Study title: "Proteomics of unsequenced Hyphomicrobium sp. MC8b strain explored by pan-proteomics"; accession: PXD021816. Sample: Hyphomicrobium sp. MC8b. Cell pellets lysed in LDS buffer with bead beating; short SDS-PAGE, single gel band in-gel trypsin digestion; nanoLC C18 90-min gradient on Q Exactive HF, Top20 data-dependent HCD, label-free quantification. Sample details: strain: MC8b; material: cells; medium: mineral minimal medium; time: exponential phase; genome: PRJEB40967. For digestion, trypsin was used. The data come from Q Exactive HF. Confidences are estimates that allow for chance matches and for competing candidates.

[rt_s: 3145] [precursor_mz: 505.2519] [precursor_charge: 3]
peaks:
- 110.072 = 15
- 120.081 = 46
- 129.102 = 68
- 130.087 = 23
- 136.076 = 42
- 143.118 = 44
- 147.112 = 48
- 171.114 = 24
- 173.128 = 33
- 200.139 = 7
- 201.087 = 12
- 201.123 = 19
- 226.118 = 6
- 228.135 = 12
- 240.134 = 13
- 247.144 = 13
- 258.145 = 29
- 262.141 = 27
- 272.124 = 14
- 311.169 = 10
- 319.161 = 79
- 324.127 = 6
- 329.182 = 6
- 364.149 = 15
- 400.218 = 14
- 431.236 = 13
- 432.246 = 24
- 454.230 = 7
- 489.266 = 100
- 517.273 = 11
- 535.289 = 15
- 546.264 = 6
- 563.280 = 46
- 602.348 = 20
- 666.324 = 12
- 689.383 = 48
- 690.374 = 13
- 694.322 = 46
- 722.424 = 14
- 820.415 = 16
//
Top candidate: KAEAYMMSLGIGDK
Certainty: uncertain
Other candidates: KAEAYMMSLGLGDK [uncertain]
Mass alone cannot separate the I and L versions.
Measured neutral mass: 1512.734 Da
Fragment matches for the first candidate: 147.112 (y1), 262.141 (y2), 319.161 (y3), 432.246 (y4), 489.266 (y5), 602.348 (y6), 689.383 (y7), 820.415 (y8), 200.139 (b2), 329.182 (b3), 400.218 (b4), 563.280 (b5), 694.322 (b6), 129.102 (y1-H2O), 130.087 (y1-NH3), 311.169 (b3-H2O), 535.289 (a5), 666.324 (a6), 143.118 (internal LG-CO), 171.114 (internal LG), 173.128 (internal SL-CO), 201.087 (internal AE), 201.123 (internal SL), 228.135 (internal GIG), 240.134 (internal SLG-H2O), 258.145 (internal SLG), 272.124 (internal AEA), 364.149 (internal EAY), 136.076 (immonium Y)